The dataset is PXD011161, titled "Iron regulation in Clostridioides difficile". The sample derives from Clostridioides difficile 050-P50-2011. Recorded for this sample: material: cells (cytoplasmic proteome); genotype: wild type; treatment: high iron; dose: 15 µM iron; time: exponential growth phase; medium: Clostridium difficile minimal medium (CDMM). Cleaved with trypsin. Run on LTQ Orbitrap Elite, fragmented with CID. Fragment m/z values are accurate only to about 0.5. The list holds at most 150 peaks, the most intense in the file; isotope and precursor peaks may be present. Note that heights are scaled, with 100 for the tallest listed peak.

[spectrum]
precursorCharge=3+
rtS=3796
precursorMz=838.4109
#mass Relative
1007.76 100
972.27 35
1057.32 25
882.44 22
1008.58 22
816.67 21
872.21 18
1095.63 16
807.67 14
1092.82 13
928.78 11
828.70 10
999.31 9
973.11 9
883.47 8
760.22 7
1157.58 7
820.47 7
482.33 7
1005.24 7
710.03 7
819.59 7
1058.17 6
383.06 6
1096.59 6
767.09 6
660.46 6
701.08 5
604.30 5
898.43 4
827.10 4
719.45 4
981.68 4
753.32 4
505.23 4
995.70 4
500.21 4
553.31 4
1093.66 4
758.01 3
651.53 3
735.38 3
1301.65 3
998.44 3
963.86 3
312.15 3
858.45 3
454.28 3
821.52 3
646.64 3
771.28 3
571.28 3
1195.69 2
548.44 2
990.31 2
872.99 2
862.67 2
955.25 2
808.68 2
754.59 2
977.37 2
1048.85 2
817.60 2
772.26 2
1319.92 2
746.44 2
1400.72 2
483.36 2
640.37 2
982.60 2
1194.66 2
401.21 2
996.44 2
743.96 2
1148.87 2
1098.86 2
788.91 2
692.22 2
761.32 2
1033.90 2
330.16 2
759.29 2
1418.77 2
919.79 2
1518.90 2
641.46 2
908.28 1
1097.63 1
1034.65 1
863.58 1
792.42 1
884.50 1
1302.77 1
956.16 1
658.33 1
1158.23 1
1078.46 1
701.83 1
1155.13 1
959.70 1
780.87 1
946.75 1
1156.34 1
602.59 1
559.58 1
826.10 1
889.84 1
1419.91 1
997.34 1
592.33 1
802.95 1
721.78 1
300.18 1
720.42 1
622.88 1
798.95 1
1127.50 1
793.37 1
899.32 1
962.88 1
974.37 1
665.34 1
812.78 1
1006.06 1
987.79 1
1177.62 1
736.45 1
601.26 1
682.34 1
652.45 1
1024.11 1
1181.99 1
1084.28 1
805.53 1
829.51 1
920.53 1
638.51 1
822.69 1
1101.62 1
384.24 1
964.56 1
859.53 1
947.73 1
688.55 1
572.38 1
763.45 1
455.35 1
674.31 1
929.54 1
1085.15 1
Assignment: EAEAVASLSHPNIVNVYDVGEDGK (high)
PTMs: none
Formula: C108H169N29O40
Monoisotopic mass: 2512.2082 Da
Neutral mass: 2512.211 Da
Residues the ladder does not order: E1-A4, P11-I13, G20-K24
Peak identities: 505.23 (y5), 604.30 (y6), 719.45 (y7), 882.44 (y8), 981.68 (y9), 1095.63 (y10), 548.44 (y10²⁺), 760.22 (y14²⁺), 828.70 (y15²⁺), 872.21 (y16²⁺), 928.78 (y17²⁺), 972.27 (y18²⁺), 1007.76 (y19²⁺), 1057.32 (y20²⁺), 500.21 (b5), 571.28 (b6), 858.45 (b9), 995.70 (b10), 660.46 (b13²⁺), 710.03 (b14²⁺), 767.09 (b15²⁺), 816.67 (b16²⁺), 1005.24 (b19²⁺), 312.15 (b3-H2O), 482.33 (b5-H2O), 553.31 (b6-H2O), 807.67 (b16-H2O²⁺), 1092.82 (y21²⁺ or b11), 483.36 (b5-H2O M+1), 572.38 (b6 M+1), 720.42 (y7 M+1), 859.53 (b9 M+1), 883.47 (y8 M+1), 982.60 (y9 M+1), 1096.59 (y10 M+1)